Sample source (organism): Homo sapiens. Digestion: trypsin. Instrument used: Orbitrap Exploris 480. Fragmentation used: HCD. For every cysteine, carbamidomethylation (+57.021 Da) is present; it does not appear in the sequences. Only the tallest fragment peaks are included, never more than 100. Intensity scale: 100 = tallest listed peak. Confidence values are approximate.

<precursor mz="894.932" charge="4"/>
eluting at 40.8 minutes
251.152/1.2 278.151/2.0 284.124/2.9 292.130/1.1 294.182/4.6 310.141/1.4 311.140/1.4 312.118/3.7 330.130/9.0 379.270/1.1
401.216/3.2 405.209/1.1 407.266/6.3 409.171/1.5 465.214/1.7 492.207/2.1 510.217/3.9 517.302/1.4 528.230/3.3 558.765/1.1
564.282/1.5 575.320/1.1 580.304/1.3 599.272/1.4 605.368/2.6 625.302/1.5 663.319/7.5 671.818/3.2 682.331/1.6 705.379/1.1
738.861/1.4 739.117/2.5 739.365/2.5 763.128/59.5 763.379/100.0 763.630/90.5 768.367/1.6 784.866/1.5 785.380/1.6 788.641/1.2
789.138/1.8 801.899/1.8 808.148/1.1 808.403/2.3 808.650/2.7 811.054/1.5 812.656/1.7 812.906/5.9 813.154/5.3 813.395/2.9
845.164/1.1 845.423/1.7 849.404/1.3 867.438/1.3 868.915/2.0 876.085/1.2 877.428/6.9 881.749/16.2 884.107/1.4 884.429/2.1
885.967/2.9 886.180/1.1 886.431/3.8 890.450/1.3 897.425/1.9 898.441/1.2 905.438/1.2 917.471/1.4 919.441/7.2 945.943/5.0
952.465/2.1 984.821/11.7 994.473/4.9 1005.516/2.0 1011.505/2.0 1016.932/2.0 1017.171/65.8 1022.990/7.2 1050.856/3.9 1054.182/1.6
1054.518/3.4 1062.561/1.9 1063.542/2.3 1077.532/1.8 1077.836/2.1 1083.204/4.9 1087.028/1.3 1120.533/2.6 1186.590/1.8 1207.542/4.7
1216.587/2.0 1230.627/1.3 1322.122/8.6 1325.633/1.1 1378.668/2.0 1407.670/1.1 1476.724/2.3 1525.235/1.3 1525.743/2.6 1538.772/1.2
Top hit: EAEPTPPVLPDEEKGPPGPAPEPEREAETEPER
Certainty: 99%
PTMs: none | Theoretical neutral mass: 3575.6904 Da | Matched intensity: 39% | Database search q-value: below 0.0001 | Species: Homo sapiens | Measured neutral mass: 3575.699 Da | Order not fixed by the main ion series: E1-E3, P19-A20, P21-E22, P23-E24, R25-E30, P31-R33
Annotation:
m/z 401.216: y(3)
m/z 558.765: y(9)^2
m/z 671.818: y(11)^2
m/z 784.866: y(13)^2
m/z 868.915: y(15)^2
m/z 897.425: y(16)^2
m/z 945.943: y(17)^2
m/z 994.473: y(18)^2
m/z 663.319: y(18)^3
m/z 1022.990: y(19)^2
m/z 682.331: y(19)^3
m/z 1087.028: y(20)^2
m/z 811.054: y(22)^3
m/z 849.404: y(23)^3
m/z 1322.122: y(24)^2
m/z 881.749: y(24)^3
m/z 1378.668: y(25)^2
m/z 919.441: y(25)^3
m/z 952.465: y(26)^3
m/z 1476.724: y(27)^2
m/z 984.821: y(27)^3
m/z 1525.235: y(28)^2
m/z 1017.171: y(28)^3
m/z 1050.856: y(29)^3
m/z 1083.204: y(30)^3
m/z 812.656: y(30)^4
m/z 330.130: b(3)
m/z 528.230: b(5)
m/z 1207.542: y(22)-NH3^2
m/z 312.118: b(3)-H2O
m/z 409.171: b(4)-H2O
m/z 510.217: b(5)-H2O
m/z 294.182: int. PPV
m/z 407.266: int. PPVL
m/z 599.272: int. PDEEK
m/z 605.368: int. PTPPVL
m/z 812.906: y(30)^4+i
m/z 813.154: y(30)^4+2i
m/z 1525.743: y(28)^2+i